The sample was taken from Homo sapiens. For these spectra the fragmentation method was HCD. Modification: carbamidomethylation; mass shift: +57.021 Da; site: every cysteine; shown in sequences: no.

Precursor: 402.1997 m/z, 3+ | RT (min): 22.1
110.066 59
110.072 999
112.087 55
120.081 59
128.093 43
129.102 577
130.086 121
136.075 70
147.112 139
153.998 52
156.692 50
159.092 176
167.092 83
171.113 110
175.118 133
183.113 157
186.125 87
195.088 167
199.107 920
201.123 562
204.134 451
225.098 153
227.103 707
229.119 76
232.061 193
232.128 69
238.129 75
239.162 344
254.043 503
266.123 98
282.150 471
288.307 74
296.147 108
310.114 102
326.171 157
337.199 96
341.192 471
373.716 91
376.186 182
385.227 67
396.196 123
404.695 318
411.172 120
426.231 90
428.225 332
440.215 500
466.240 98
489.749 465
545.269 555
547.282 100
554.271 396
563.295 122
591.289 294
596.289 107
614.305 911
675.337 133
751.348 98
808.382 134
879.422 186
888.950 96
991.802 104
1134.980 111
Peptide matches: {"PEVAGHWSHGK": "99%"}
Calculated monoisotopic mass: 1203.5785 Da
Error: -1.0 ppm
Share of listed intensity explained: 74%
Species: Homo sapiens
Neutral mass: 1203.577 Da
Residues whose order the peaks leave open: none
Assignments: 110.07 is imm. H, 129.10 is y1-H2O, 130.09 is y1-NH3, 147.11 is y1, 159.09 is imm. W, 167.09 is internal GH-CO, 171.11 is internal VA, 186.13 is y2-H2O, 195.09 is internal GH, 199.11 is a2, 201.12 is internal EV-CO, 204.13 is y2, 225.10 is internal SH, 227.10 is b2, 229.12 is internal EV, 266.12 is internal AGH, 296.15 is b6++, 326.17 is b3, 341.19 is y3, 376.19 is y6++, 396.20 is precursor-H2O+++, 404.70 is y7++, 428.23 is y4, 440.22 is y8++, 489.75 is y9++, 545.27 is y10-H2O++, 554.27 is y10++, 563.30 is a6, 591.29 is b6, 596.29 is y5-H2O, 614.31 is y5, 808.38 is y7, 879.42 is y8